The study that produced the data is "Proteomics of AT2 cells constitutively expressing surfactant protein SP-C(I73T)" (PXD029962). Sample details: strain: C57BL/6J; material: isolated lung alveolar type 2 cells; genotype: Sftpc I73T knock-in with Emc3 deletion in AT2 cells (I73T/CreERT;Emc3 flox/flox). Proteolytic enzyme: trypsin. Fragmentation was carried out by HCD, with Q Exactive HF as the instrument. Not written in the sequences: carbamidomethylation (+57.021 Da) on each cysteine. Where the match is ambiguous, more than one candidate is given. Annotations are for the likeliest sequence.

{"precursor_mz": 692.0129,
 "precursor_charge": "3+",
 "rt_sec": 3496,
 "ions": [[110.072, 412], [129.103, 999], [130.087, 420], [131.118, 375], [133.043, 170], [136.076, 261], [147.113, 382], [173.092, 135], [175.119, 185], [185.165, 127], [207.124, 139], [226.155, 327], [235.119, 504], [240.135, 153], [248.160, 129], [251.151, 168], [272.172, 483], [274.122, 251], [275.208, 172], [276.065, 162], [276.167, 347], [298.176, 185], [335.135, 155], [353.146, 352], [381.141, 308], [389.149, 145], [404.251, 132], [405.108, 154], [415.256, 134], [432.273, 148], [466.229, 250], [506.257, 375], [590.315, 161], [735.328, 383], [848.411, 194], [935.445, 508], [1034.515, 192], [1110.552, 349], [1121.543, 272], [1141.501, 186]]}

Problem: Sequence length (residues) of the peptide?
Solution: It contains 19 residues.

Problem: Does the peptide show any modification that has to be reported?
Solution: Yes, report cyclisation to pyroglutamate on the N-terminus.

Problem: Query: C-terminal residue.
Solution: Arginine, i.e. R.

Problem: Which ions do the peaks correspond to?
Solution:
* 175.119 = y1 +R
* 276.167 = y2 +T
* 506.257 = y4 +TE
* 735.328 = y6 +ND
* 848.411 = y7 +L
* 935.445 = y8 +S
* 1034.515 = y9 +V
* 1121.543 = y10 +S
* 381.141 = b4
* 353.146 = a4
* 110.072 = immonium H

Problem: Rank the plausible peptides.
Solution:
1) [-17.0265]-QDGPLPKPHSVSLNDTETR (0.99)

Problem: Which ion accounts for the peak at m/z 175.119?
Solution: The m/z 175.119 peak is y1, meaning the last residue (R), charge 1+.

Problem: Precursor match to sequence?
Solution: Computed m/z 692.0115, giving +2.0 ppm error.

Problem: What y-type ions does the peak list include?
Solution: y1, y2, y4, y6, y7, y8, y9 and y10.